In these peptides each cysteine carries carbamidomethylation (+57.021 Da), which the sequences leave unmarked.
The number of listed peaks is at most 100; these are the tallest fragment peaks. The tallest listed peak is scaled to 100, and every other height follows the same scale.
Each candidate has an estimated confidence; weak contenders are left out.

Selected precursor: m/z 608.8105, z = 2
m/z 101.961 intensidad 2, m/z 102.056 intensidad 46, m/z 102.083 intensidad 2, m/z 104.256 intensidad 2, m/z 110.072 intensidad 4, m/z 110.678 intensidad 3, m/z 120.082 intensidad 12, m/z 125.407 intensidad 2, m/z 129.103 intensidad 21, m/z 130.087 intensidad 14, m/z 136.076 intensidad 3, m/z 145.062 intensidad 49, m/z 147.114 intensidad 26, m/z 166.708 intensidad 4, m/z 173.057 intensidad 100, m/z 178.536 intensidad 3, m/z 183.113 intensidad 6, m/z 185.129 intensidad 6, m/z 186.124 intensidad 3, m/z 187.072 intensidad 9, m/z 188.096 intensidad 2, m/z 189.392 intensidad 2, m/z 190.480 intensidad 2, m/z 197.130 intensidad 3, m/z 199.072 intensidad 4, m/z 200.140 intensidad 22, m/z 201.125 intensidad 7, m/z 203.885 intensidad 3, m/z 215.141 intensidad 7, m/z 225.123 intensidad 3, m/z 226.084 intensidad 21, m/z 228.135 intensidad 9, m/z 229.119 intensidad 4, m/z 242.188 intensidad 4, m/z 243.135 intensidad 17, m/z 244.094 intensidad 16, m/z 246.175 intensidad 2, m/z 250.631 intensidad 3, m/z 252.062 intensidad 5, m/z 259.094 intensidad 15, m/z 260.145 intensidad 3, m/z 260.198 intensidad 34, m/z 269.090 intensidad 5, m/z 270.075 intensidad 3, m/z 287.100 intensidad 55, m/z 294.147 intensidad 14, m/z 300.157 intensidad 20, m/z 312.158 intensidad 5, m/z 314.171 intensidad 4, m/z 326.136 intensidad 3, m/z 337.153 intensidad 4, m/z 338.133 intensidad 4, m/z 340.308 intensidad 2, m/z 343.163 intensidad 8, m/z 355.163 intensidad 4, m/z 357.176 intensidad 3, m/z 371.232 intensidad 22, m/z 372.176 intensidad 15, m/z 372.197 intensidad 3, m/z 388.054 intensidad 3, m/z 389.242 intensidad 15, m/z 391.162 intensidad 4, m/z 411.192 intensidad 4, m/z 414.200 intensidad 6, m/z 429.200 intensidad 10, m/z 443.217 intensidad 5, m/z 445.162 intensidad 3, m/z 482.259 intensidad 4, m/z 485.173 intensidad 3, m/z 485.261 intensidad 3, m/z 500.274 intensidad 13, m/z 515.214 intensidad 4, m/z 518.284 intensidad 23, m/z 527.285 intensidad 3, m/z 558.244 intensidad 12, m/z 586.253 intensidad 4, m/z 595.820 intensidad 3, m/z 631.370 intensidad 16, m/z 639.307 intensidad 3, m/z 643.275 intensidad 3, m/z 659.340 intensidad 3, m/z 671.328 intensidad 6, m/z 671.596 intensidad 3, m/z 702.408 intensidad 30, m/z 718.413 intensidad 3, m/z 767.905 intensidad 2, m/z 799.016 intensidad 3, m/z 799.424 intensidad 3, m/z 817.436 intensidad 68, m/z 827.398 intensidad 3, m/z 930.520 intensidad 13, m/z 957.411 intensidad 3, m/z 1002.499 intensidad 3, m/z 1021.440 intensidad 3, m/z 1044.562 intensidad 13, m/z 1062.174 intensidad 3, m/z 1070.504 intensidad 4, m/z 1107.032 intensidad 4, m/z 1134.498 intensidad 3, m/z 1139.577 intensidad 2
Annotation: 147.114 = y1 +K | 260.198 = y2 +L | 389.242 = y3 +E | 518.284 = y4 +E | 631.370 = y5 +L | 702.408 = y6 +A | 817.436 = y7 +D | 930.520 = y8 +I | 1044.562 = y9 +N | 173.057 = b1 +[+43.0058]-E | 287.100 = b2 +N | 515.214 = b4 +ID | 586.253 = b5 +A | 1070.504 = b9 | 129.103 = y1-H2O | 130.087 = y1-NH3 | 242.188 = y2-H2O | 371.232 = y3-H2O | 500.274 = y4-H2O | 799.424 = y7-H2O | 269.090 = b2-H2O | 270.075 = b2-NH3 | 145.062 = a1 | 185.129 = AL internal | 187.072 = DA internal | 200.140 = NI-CO internal | 201.125 = ID-CO internal | 215.141 = LE-CO internal | 225.123 = LE-H2O internal | 228.135 = NI internal | 229.119 = ID internal | 243.135 = LE internal | 259.094 = EE internal | 300.157 = IDA internal | 314.171 = ALE internal | 343.163 = NID internal | 372.176 = LEE internal | 414.200 = NIDA internal | 429.200 = DALE internal | 443.217 = ALEE internal | 485.261 = LEEL internal | 102.056 = immonium E
Leading candidate: [+43.0058]-ENIDALEELK (prob. 0.99)
Mods: carbamylation on the N-terminus
Chemical formula: C51H85N13O21
Theoretical neutral mass: 1215.5983 Da
Mass error: +6.7 ppm
Matched intensity: 76%
Cleavages seen: 9 of 9
Protein's organism: Homo sapiens

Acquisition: Species: Homo sapiens. Proteins were subjected to digestion with trypsin. Fragment ions were generated by HCD.